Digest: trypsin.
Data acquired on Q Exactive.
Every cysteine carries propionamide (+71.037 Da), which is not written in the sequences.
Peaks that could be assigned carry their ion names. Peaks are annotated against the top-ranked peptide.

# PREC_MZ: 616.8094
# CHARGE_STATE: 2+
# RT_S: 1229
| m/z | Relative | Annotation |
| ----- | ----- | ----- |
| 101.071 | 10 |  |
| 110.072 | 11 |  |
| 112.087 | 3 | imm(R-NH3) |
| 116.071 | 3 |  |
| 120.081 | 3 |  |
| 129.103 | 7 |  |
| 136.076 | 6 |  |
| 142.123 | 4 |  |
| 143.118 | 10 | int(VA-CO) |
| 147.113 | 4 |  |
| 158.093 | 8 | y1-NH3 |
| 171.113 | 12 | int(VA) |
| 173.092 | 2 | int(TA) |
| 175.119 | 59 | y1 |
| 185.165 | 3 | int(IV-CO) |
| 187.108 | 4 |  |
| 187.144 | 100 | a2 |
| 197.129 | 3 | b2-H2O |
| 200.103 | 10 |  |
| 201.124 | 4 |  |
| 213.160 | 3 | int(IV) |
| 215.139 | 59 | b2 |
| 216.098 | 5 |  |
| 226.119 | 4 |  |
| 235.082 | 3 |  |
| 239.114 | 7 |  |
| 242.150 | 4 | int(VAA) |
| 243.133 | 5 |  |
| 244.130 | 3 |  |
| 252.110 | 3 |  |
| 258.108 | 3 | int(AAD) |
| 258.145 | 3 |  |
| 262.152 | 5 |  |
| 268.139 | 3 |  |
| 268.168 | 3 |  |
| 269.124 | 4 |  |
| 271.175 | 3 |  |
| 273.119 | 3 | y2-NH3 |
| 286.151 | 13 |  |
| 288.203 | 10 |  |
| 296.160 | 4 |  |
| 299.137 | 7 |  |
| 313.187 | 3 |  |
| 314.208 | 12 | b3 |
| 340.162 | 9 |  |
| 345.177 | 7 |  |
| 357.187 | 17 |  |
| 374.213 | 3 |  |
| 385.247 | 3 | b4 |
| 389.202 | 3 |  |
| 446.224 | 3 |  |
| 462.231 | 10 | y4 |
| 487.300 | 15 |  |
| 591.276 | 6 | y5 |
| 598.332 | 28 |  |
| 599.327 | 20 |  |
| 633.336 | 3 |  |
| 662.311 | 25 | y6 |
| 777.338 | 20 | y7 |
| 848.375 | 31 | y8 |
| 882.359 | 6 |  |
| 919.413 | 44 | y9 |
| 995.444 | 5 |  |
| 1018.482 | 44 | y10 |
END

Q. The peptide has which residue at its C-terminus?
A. Arginine, R.

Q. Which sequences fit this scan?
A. TIVAADAETADR - 99%

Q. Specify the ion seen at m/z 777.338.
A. Ion: y7. m/z: 777.338. Corresponds to the last 7 residues (DAETADR), charge 1+.

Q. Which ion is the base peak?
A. Ion: a2. m/z: 187.144. Corresponds to the first 2 residues (TI), charge 1+, minus CO.

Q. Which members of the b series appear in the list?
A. b2, b3 and b4.